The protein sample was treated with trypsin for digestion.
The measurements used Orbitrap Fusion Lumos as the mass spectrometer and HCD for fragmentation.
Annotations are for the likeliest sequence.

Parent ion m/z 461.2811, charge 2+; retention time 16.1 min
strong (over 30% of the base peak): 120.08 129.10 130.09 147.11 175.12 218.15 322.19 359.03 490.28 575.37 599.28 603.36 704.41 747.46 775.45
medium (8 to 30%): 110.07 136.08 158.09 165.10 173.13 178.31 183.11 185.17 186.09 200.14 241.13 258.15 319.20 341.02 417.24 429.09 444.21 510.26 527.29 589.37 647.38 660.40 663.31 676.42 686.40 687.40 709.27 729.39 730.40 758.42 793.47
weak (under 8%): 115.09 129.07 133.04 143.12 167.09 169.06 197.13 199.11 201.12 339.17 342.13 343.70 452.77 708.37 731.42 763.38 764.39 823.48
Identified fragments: {"y1 +K": 147.11, "y2 +A": 218.15, "y3 +T": 319.20, "b4": 490.28, "b5 +I": 603.36, "b6 +T": 704.41, "b7 +A": 775.45, "y1-18": 129.10, "y1-17": 130.09, "y2-18": 200.14, "y2-17": 201.12, "b6-18": 686.40, "b6-18^2+": 343.70, "b7-17": 758.42, "a5": 575.37, "a6": 676.42, "a7": 747.46, "prec-17^2+": 452.77, "Y immonium": 136.08}
Proposed peptides:
1. RIYGITAK: 99%
PTMs: none; Chemical formula: C42H72N12O11; Calculated monoisotopic mass: 920.5444 Da; Precursor mass error: +3.6 ppm; Explained intensity: 47%; Bonds covered: 4 of 7; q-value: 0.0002; Neutral mass: 920.548 Da; Stretches of unproven order: R1-G4